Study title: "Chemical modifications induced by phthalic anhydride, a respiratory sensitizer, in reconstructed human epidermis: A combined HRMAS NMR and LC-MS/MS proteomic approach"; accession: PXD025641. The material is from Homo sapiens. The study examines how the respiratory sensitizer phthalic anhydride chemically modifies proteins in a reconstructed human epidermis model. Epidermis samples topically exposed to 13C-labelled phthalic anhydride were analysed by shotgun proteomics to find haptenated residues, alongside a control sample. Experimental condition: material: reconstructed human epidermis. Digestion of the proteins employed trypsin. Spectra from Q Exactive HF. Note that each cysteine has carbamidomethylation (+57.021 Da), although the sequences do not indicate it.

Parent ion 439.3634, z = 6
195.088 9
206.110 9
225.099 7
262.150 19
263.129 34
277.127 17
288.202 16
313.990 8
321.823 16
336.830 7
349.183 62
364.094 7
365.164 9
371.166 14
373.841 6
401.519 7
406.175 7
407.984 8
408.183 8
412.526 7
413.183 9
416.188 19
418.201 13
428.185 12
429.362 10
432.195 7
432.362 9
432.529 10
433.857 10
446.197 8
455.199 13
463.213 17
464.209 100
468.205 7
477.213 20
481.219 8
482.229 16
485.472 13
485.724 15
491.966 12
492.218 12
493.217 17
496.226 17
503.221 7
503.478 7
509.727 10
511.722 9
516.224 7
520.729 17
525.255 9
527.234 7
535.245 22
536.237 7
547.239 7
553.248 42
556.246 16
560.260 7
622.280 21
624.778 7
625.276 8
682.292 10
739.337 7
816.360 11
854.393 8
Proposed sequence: DGSRHPGFHQEDR[Deamidated]ASHGHSADSSR, very strong, 98%
Mass error: +0.5 ppm
Matched intensity: 57%
Cleavages seen: 16 of 23
Taxon: Homo sapiens
Assignments: 195.088 = int. HG, 225.099 = int. SH, 262.150 = y_2, 277.127 = b_5^2, 349.183 = y_3, 371.166 = y_11^3, 373.841 = b_10^3, 416.188 = b_4, 446.197 = y_4-18, 455.199 = b_12^3, 464.209 = y_4, 468.205 = y_9-18^2, 477.213 = y_9^2, 496.226 = b_9^2, 511.722 = y_10-18^2, 520.729 = y_10^2, 525.255 = a_5, 535.245 = y_5, 547.239 = y_11-18^2, 553.248 = b_5, 556.246 = y_11^2, 560.260 = b_10^2, 622.280 = y_6, 624.778 = b_11^2, 625.276 = b_11^2 13C, 682.292 = b_12^2, 816.360 = y_8, 854.393 = b_8